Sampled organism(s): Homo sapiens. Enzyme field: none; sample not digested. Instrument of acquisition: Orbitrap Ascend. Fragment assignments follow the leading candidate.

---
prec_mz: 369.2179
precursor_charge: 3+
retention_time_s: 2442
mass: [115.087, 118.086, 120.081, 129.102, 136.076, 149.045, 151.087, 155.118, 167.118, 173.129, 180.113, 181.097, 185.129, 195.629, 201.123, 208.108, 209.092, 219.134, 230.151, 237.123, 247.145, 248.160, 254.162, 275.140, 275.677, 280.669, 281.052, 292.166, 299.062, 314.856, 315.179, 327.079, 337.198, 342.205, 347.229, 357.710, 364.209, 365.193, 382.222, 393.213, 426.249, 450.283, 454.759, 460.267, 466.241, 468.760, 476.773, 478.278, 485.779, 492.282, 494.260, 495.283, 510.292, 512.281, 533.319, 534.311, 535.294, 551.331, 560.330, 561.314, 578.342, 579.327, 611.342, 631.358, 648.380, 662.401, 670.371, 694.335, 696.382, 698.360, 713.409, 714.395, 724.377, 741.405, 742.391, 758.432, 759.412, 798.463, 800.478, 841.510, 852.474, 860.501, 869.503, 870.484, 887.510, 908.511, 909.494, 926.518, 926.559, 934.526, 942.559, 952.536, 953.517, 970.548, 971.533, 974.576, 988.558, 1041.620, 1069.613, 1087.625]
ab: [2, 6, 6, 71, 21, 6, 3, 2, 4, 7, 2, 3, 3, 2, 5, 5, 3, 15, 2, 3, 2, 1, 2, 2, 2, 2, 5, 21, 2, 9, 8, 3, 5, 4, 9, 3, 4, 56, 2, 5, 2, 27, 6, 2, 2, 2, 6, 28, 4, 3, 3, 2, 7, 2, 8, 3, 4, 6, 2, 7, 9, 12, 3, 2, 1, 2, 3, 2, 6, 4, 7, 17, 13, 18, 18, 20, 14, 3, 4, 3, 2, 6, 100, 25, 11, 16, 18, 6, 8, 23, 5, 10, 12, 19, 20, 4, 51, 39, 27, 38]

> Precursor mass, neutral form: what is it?
Evaluating 3 × (m/z − 1.00728) gives 1104.632 Da.

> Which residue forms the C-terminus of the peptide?
It is valine (V).

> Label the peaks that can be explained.
118.09	y1
136.08	Imm-Y
201.12	y2-H2O
208.11	b2-H2O
209.09	b2-NH3
219.13	y2
230.15	internal KT
254.16	internal PR
292.17	internal YK
347.23	y3
364.21	b3-H2O
365.19	b3-NH3
382.22	b3
393.21	internal TYK
478.28	b4-NH3
485.78	b8-H2O++
492.28	y4-H2O
494.26	internal TYKT
510.29	y4
578.34	b5-H2O
579.33	b5-NH3
611.34	y5
631.36	internal PRLTY
741.41	b6-H2O
742.39	b6-NH3
759.41	b6
869.50	b7-H2O
870.48	b7-NH3
887.51	b7
970.55	b8-H2O
971.53	b8-NH3
988.56	b8

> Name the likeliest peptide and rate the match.
QPRLTYKTV
Certainty: 99%

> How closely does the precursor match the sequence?
Error +2.5 ppm vs. calculated m/z 369.2170.

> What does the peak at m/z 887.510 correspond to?
What appears at m/z 887.510 is b7, namely the first 7 residues (QPRLTYK), charge 1+.

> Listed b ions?
b3, b6, b7 and b8.